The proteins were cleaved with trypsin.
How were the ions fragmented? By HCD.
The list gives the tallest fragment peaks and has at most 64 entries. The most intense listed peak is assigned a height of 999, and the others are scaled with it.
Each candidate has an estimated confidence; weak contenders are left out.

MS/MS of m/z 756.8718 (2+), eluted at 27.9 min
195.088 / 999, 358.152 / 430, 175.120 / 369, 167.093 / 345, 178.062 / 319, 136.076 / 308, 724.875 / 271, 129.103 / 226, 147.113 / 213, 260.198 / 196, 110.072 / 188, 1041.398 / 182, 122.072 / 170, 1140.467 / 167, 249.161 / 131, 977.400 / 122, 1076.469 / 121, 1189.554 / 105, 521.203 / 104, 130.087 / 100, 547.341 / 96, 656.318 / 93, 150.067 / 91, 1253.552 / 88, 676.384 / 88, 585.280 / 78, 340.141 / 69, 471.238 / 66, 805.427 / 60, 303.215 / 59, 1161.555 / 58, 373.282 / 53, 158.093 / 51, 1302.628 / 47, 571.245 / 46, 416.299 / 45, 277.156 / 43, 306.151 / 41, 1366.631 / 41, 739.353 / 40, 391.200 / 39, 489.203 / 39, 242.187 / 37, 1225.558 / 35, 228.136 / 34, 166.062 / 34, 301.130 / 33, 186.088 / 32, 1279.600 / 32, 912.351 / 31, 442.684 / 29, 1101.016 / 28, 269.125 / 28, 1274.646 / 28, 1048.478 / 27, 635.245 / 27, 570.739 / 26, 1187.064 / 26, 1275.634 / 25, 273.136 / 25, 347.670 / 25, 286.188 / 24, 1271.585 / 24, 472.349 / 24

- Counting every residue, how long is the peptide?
  It contains 13 residues.

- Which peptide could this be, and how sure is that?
  SM[+15.9949]REDGGYEVILK
Confidence in the match: firm, 99%

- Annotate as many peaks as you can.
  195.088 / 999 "?", 358.152 / 430 "?", 175.120 / 369 "?", 167.093 / 345 "?", 178.062 / 319 "?", 136.076 / 308 "imm Y", 724.875 / 271 "precursor-CH4SO++", 129.103 / 226 "y1-H2O", 147.113 / 213 "y1", 260.198 / 196 "y2", 110.072 / 188 "?", 1041.398 / 182 "b9", 122.072 / 170 "?", 1140.467 / 167 "b10", 249.161 / 131 "?", 977.400 / 122 "b9-CH4SO", 1076.469 / 121 "b10-CH4SO", 1189.554 / 105 "b11-CH4SO", 521.203 / 104 "b9++", 130.087 / 100 "y1-NH3", 547.341 / 96 "?", 656.318 / 93 "?", 150.067 / 91 "?", 1253.552 / 88 "b11", 676.384 / 88 "?", 585.280 / 78 "?", 340.141 / 69 "?", 471.238 / 66 "?", 805.427 / 60 "?", 303.215 / 59 "?", 1161.555 / 58 "?", 373.282 / 53 "y3", 158.093 / 51 "?", 1302.628 / 47 "b12-CH4SO", 571.245 / 46 "?", 416.299 / 45 "?", 277.156 / 43 "?", 306.151 / 41 "?", 1366.631 / 41 "b12", 739.353 / 40 "?", 391.200 / 39 "?", 489.203 / 39 "?", 242.187 / 37 "y2-H2O", 1225.558 / 35 "a11", 228.136 / 34 "?", 166.062 / 34 "?", 301.130 / 33 "?", 186.088 / 32 "?", 1279.600 / 32 "?", 912.351 / 31 "b8", 442.684 / 29 "?", 1101.016 / 28 "?", 269.125 / 28 "?", 1274.646 / 28 "?", 1048.478 / 27 "?", 635.245 / 27 "b5", 570.739 / 26 "b10++", 1187.064 / 26 "?", 1275.634 / 25 "?", 273.136 / 25 "?", 347.670 / 25 "?", 286.188 / 24 "?", 1271.585 / 24 "?", 472.349 / 24 "y4"